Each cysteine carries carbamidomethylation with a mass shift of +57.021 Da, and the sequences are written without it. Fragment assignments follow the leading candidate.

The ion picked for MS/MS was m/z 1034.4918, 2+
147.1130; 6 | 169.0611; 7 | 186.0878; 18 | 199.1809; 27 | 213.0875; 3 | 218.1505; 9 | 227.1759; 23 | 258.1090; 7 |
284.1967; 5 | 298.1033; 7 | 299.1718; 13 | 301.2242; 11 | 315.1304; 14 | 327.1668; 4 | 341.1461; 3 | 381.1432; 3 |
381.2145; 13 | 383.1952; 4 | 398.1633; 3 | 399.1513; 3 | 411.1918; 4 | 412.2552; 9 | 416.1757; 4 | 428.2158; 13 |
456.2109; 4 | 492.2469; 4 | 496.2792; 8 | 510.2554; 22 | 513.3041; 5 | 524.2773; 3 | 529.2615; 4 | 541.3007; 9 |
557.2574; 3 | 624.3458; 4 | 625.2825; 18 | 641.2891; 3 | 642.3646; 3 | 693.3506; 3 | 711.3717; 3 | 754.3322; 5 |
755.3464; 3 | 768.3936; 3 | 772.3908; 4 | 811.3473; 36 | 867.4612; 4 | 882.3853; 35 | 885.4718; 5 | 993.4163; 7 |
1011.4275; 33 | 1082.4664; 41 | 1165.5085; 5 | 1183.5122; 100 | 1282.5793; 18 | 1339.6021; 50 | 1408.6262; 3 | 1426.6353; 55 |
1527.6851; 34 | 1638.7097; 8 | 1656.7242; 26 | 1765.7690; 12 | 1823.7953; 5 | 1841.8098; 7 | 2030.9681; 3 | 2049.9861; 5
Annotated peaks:
y1	147.1130
int(GQ)	186.0878
a2	199.1809
y2	218.1505
b2	227.1759
int(QE)	258.1090
b3	284.1967
int(LGQ)	299.1718
int(GQE)	315.1304
y3	381.2145
b4	412.2552
int(GQET)	416.1757
int(LGQE)	428.2158
y4-H2O	492.2469
y4	510.2554
a5	513.3041
b5-NH3	524.2773
b5	541.3007
y5	625.2825
b7-H2O	711.3717
y6	754.3322
y15-H2O^2+	755.3464
b8-H2O	768.3936
y7	811.3473
b9-H2O	867.4612
y8	882.3853
b9	885.4718
y9-H2O	993.4163
y9	1011.4275
y10	1082.4664
y11-H2O	1165.5085
y11	1183.5122
y12	1282.5793
y13	1339.6021
y14-H2O	1408.6262
y14	1426.6353
y15	1527.6851
y16-H2O	1638.7097
y16	1656.7242
y18-H2O	1823.7953
y18	1841.8098
First choice: LLGQETSGVTAEAGEDEYAK, 99%
Chemical formula: C87H138N22O36
Mass error: +2.2 ppm
Bond coverage: 18 of 19
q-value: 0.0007
Protein's organism: Sordaria macrospora
Order not shown by the fragments: none

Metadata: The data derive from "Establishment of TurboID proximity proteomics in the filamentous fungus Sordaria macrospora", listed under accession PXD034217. Species sampled: Sordaria macrospora. Experimental condition: material: mycelium; medium: Sordaria Westergaard's medium with 50 nM biotin and 40 mg/L arginine; time: 4 days growth; treatment: biotin boost 10 µM, 30 min; extract: biotin affinity purification (Strep-Tactin). Protease used: trypsin. Analysis was carried out on Q Exactive HF. Fragment m/z values are singly charged equivalents where a charge could be assigned, and as recorded otherwise.